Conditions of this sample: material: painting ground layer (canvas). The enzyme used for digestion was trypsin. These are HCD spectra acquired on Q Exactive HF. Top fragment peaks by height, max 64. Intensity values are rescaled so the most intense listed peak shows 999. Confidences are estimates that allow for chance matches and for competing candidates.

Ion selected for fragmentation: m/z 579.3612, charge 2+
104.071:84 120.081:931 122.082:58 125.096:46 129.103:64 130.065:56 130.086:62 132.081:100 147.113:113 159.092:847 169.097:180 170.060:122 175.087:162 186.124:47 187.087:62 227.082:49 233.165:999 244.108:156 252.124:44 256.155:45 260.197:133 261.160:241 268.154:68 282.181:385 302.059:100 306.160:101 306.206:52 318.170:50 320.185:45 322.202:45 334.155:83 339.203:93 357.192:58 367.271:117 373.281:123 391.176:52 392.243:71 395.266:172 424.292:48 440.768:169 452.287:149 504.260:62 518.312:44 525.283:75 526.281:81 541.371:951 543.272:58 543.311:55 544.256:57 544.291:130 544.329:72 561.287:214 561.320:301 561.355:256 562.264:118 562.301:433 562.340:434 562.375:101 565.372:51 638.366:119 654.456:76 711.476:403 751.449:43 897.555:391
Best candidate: IFWGIPALLK - 99%
Theoretical neutral mass: 1156.7009 Da
Error: +6.0 ppm
Matched intensity: 62%
Precursor neutral mass: 1156.708 Da
What each peak is:
233.17  a2
541.37  y5
120.08  immonium F
159.09  immonium W
711.48  y7
897.56  y8
282.18  int(IPA)
261.16  b2
169.10  int(PA)
395.27  int(IPAL)
440.77  y8-NH3++
244.11  int(WG)
260.20  y2
373.28  y3
147.11  y1
306.16  int(FW-CO)
339.20  int(GIPA)
334.16  int(FW)
654.46  y6
129.10  y1-H2O
504.26  b4
130.09  y1-NH3
357.19  int(WGI)
391.18  int(FWG)